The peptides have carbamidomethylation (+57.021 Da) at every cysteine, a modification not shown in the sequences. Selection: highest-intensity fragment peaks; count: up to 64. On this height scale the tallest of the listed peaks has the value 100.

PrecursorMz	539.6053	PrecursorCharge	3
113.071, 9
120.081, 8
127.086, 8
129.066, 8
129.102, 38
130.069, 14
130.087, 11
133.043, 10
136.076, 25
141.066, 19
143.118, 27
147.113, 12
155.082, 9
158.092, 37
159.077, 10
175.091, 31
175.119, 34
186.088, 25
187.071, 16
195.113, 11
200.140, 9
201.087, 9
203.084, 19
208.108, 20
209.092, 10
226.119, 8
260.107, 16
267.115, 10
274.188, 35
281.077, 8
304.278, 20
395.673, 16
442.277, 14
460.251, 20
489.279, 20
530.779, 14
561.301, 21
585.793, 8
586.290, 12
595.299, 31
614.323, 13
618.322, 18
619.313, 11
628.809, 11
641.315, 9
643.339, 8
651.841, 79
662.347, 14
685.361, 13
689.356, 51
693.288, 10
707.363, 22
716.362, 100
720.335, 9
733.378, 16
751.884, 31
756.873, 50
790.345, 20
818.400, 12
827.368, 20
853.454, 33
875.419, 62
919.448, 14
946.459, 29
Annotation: y(1) at 175.119, y(2) at 274.188, y(4) at 460.251, y(5) at 561.301, y(6) at 662.347, y(7) at 733.378, y(9) at 919.448, y(11)++ at 595.299, y(12)++ at 651.841, y(13)++ at 716.362, y(14)++ at 751.884, b(2) at 186.088, y(11)-H2O++ at 586.290, y(13)-H2O++ at 707.363, a(2) at 158.092
Peptide call: NAELNRGEATTGEVR 0.99
Calculated mass: 1615.7914 Da
Backbone bonds with an ion: 11 of 14
Measured neutral mass: 1615.794 Da

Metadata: Sample origin: Toxoplasma gondii GT1. The sample: material: tachyzoites. Digestion protease: trypsin. Spectra from Q Exactive.